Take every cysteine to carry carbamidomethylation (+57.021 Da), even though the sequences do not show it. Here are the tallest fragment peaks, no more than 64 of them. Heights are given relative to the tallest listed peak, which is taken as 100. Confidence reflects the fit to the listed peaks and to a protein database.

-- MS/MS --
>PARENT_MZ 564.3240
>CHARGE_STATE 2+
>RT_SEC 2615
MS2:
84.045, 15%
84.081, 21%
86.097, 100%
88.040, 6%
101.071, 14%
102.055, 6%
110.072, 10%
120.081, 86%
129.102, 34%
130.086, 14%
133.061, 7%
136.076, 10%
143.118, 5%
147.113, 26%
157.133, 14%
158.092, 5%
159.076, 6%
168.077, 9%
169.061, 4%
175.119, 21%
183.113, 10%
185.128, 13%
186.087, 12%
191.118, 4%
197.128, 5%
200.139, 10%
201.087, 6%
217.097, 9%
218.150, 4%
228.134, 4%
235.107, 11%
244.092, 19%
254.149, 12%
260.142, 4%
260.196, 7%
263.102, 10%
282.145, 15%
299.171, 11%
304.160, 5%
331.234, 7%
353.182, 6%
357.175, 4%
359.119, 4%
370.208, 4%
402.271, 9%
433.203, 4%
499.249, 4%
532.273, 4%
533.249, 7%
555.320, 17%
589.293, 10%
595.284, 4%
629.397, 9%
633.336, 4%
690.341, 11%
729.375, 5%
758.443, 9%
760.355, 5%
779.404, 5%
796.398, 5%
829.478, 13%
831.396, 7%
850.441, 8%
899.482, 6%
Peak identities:
147.11,y(1) +K
260.20,y(2) +I
331.23,y(3) +A
402.27,y(4) +A
629.40,y(6) +NI
758.44,y(7) +E
829.48,y(8) +A
186.09,b(2) +QG
299.17,b(3) +I
370.21,b(4) +A
499.25,b(5) +E
129.10,y(1)-H2O
130.09,y(1)-NH3
168.08,b(2)-H2O
169.06,b(2)-NH3
282.15,b(3)-NH3
353.18,b(4)-NH3
595.28,b(6)-H2O
779.40,b(8)-H2O
850.44,b(9)-H2O
101.07,a(1)
158.09,a(2)
555.32,prec-H2O(2+)
157.13,int IA-CO
185.13,int IA
200.14,int NI-CO
201.09,int AE
228.13,int NI
244.09,int EN
357.18,int ENI
84.05,imm(E-H2O)
84.08,imm(K-NH3)
86.10,imm(L/I)
102.06,imm(E)
Peptide call: QGIAENIAAIK (prob. 0.99)
Chemical formula: C49H86N14O16
Matched intensity: 61%
Bond coverage: 8 of 10
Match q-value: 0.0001
Stretches of unproven order: Q1-G2, N6-I7

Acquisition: The sample is from Moorella thermoacetica ATCC 39073. Cleavage enzyme: trypsin. Tandem mass spectra were obtained on Exactive Plus by means of HCD fragmentation.